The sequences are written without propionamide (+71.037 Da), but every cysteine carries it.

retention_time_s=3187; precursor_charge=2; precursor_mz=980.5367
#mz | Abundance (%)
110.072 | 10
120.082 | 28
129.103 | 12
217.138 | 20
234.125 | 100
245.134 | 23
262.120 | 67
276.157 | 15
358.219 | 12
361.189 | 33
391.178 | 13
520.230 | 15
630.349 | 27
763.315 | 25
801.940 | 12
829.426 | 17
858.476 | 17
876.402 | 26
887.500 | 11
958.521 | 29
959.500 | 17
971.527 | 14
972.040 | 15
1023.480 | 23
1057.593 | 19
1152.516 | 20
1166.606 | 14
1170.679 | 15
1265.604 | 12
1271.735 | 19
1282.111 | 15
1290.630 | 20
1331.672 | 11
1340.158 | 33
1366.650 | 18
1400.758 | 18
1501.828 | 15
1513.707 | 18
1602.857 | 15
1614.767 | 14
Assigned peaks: 276.157 y2 +EK | 630.349 y5 +PEK | 887.500 y7 +EK | 958.521 y8 +A | 1057.593 y9 +V | 1170.679 y10 +L | 1271.735 y11 +T | 1400.758 y12 +E | 1501.828 y13 +T | 1602.857 y14 +T | 801.940 y14 2+ | 858.476 y15 2+ +L | 245.134 b2 +MI | 358.219 b3 +L | 129.103 y1-H2O | 217.138 a2 | 971.527 precursor-H2O 2+ | 972.040 precursor-NH3 2+
Candidates:
#1 MILTTETLVAEKPEKEK (0.90)
PTMs: none; Calculated mass: 1959.0598 Da; Precursor mass error: -0.5 ppm; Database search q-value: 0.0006; Neutral mass: 1959.059 Da; Order taken from the database: M1-I2, E11-K12, P13-K15, E16-K17

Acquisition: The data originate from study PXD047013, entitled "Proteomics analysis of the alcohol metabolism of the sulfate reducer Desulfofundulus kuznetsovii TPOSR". The sample originates from Desulfofundulus sp. TPOSR. Recorded for this sample: strain: TPOSR (DSM 110707); genome: GCF_011393055.1; material: cells; treatment: lactate (20 mM) as electron donor; time: mid-exponential phase. Proteolytic enzyme: trypsin. MS instrument: Orbitrap Exploris 480 | fragmentation: HCD.